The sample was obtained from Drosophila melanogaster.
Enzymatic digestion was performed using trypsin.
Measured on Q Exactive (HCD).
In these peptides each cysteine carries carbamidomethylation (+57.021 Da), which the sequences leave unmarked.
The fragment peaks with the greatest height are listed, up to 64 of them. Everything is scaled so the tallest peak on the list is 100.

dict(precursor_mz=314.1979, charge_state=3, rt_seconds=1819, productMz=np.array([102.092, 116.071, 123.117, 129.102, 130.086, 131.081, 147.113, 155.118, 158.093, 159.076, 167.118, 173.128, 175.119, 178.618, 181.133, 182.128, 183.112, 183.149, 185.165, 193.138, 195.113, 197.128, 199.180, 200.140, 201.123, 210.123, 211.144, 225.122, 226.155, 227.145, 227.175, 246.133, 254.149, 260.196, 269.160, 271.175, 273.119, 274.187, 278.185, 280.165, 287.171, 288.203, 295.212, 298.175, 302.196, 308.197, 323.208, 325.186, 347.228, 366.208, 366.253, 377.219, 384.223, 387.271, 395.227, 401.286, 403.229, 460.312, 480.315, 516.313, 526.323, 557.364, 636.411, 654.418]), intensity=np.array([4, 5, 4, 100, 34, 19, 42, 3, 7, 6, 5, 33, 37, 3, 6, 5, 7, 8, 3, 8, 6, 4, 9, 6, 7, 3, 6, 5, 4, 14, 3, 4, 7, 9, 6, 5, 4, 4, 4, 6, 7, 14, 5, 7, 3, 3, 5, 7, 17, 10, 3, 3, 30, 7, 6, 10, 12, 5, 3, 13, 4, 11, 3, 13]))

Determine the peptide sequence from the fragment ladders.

The precursor at m/z 314.1979 with charge 3+ has a neutral mass of 939.572 Da.

Starting from water plus a proton (19.018), the y series reads from the C-terminus:
y1 147.113: +128.095 = K
y2 260.196: +113.083 = L/I
y3 347.228: +87.032 = S
y4 460.312: +113.084 = L/I
y5 557.364: +97.052 = P
y6 654.418: +97.054 = P
Final y -> MH+: 286.16 = a gap, not read here

Beginning at a proton (1.007), read the b ions from the N-terminus:
b2 159.076: +158.069 = maybe A + S, or G + T; order not shown
b3 287.171: +128.095 = K
b4 384.223: +97.052 = P

Combined: {158.069}KPPLSLK. These steps give only the mass of each gap. L = Leu or Ile.

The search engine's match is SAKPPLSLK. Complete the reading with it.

- SA: calculated 158.069, observed 158.069
Calculated mass 939.575 Da; observed 939.572 Da.

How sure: confident
What each peak is: y1 147.113, y2 260.196, y3 347.228, y4 460.312, y5 557.364, y6 654.418, b2 159.076, b3 287.171, b4 384.223, y1-H2O 129.102, y1-NH3 130.086, y6-H2O 636.411, b3-H2O 269.160, a2 131.081, p-H2O³⁺ 308.197, int. PLS-H2O 280.165, int. PLS 298.175, int. KPP 323.208, int. PPLS 395.227